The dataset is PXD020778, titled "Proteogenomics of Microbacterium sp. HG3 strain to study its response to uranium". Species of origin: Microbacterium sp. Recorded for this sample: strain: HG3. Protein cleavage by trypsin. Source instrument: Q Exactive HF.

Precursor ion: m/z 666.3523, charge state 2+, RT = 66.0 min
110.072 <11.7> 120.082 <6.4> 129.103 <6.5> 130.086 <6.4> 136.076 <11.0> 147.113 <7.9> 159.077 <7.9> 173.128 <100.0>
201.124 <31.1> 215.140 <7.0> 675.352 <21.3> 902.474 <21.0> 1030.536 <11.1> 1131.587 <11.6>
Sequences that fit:
  SLTGANLWNEVK	0.90
Mods: none; Formula: C59H94N16O19; Calculated mass: 1330.6881 Da; Intensity explained: 89%; Bonds covered: 5 of 11; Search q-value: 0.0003
What each peak is:
110.072 <11.7>(?) 120.082 <6.4>(?) 129.103 <6.5>(y1-H2O) 130.086 <6.4>(y1-NH3) 136.076 <11.0>(?) 147.113 <7.9>(y1) 159.077 <7.9>(internal TG) 173.128 <100.0>(a2)
201.124 <31.1>(b2) 215.140 <7.0>(internal LT) 675.352 <21.3>(y5) 902.474 <21.0>(y7) 1030.536 <11.1>(y9) 1131.587 <11.6>(y10)